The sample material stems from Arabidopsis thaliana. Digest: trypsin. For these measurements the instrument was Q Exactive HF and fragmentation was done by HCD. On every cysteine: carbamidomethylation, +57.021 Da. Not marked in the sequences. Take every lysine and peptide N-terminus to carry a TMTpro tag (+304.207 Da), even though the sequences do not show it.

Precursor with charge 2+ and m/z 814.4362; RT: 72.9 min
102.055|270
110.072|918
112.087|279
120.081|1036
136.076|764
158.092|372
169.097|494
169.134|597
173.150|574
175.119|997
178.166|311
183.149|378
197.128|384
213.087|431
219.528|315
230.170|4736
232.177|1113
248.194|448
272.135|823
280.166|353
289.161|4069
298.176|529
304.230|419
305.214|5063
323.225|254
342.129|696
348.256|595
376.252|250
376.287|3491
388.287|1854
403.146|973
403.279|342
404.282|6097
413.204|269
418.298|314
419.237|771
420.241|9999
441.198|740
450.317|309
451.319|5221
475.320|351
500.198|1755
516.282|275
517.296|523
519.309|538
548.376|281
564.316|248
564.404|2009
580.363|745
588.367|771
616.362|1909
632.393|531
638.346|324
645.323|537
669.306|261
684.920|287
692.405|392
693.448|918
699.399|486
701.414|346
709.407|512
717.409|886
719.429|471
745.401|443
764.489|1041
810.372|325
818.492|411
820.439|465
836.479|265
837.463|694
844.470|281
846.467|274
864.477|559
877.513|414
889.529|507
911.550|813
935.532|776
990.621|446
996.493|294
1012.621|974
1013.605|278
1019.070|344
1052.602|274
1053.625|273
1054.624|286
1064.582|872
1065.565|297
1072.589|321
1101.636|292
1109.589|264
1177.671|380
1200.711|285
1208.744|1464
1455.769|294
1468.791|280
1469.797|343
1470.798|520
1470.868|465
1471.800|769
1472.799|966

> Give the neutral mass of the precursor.
1626.858 Da, i.e. (m/z − 1.00728) × 2.

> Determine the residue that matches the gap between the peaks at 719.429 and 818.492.
That is a gap of 99.063, so it matches valine (V) (residue mass 99.068).

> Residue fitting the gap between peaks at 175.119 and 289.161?
Delta = 114.042; match: asparagine (N) (residue mass 114.043).

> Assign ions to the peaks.
112.087 = immonium R-NH3, 120.081 = immonium F, 158.092 = y1-NH3, 175.119 = y1, 272.135 = y2-NH3, 289.161 = y2, 305.214 = intact tag, 420.241 = b1, 519.309 = b2, 632.393 = b3, 701.414 = b4-H2O, 719.429 = b4, 810.372 = y7, 818.492 = b5, 889.529 = b6

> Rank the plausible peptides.
DVLSVAFSTDNR
Confidence: secure, 99%
Alternatives: none close
Likely also present: VPDEVIDKVQEEK, charge 3, m/z 814.14; its peaks: 451.319 = y1, 580.363 = y2, 616.362 = b3, 709.407 = y3, 745.401 = b4, 837.463 = y4, 844.470 = b5, 1072.589 = b7